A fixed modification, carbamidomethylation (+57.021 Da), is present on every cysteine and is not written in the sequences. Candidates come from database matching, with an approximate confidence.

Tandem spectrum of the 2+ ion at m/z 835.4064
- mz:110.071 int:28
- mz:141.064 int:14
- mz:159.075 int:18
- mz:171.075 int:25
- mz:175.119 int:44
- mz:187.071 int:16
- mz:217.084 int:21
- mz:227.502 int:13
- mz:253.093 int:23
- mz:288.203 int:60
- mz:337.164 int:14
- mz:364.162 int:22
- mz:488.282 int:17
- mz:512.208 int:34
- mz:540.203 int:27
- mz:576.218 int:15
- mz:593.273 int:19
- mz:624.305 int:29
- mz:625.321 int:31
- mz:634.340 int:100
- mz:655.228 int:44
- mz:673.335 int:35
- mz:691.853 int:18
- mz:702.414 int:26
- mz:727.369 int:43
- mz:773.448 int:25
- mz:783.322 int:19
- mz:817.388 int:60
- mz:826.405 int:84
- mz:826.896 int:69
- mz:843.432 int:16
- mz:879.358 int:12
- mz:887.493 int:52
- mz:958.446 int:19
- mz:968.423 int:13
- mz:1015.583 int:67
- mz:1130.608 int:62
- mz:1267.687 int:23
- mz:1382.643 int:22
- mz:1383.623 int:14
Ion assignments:
175.119  y1
288.203  y2
488.282  y4
702.414  y6
773.448  y7
887.493  y8
1015.583  y9
1130.608  y10
1267.687  y11
634.340  y11^2+
691.853  y12^2+
727.369  y13^2+
217.084  b2
540.203  b5
655.228  b6
783.322  b7
968.423  b9
1382.643  b13
879.358  b8-H2O
512.208  a5
826.405  parent-H2O^2+
826.896  parent-NH3^2+
159.075  int AD-CO
187.071  int AD
253.093  int DH
110.071  imm H
Assignment: SEADHDKNATIAELR
Est. probability: 0.99
Alternatives: none
Modifications: none
Calculated monoisotopic mass: 1668.8067 Da
Matched intensity: 75%
From protein: Desmoplakin (DSP, E1BKT9)
Protein's organism: Bos taurus
Neutral mass: 1668.798 Da
Stretches of unproven order: S1-E2, T10-I11, A12-E13

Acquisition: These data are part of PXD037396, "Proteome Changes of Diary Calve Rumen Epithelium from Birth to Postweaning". The sample under study is from Bos taurus. Sample conditions: strain: Holstein; material: rumen epithelium. enzyme=trypsin. The mass spectrometer used was Q Exactive HF, with HCD as the fragmentation method.